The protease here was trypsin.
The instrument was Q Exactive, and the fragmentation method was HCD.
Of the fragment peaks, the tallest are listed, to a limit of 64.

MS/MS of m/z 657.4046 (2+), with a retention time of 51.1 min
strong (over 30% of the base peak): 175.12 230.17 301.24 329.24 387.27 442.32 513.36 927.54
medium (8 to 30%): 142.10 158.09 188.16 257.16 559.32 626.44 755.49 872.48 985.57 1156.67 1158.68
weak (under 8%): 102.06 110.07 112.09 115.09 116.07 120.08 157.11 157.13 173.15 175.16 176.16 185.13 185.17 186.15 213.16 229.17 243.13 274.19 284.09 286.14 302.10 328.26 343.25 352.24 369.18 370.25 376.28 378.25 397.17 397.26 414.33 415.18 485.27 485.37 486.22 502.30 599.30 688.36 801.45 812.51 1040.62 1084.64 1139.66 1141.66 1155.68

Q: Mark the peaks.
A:
- 175.12: y1 +R
- 274.19: y2 +V
- 387.27: y3 +I
- 502.30: y4 +D
- 559.32: y5 +G
- 688.36: y6 +E
- 801.45: y7 +L
- 872.48: y8 +A
- 985.57: y9 +I
- 329.24: b1 +[+229.1629]-V
- 442.32: b2 +I
- 513.36: b3 +A
- 626.44: b4 +L
- 755.49: b5 +E
- 812.51: b6 +G
- 927.54: b7 +D
- 1040.62: b8 +I
- 157.11: y1-H2O
- 158.09: y1-NH3
- 257.16: y2-NH3
- 370.25: y3-NH3
- 485.27: y4-NH3
- 301.24: a1
- 414.33: a2
- 485.37: a3
- 157.13: internal-IA-CO
- 185.13: internal-IA
- 185.17: internal-IV-CO
- 213.16: internal-IV
- 243.13: internal-LE
- 284.09: internal-EGD-H2O
- 286.14: internal-GDI
- 302.10: internal-EGD
- 415.18: internal-LEGD
- 102.06: immonium E
- 112.09: immonium R-NH3
- 230.17: tag ion

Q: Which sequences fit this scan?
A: [+229.1629]-VIALEGDIVR (near certain)

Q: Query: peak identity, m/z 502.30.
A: The signal at m/z 502.30 corresponds to y4, namely the last 4 residues (DIVR), charge 1+.

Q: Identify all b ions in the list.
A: b1, b2, b3, b4, b5, b6, b7 and b8.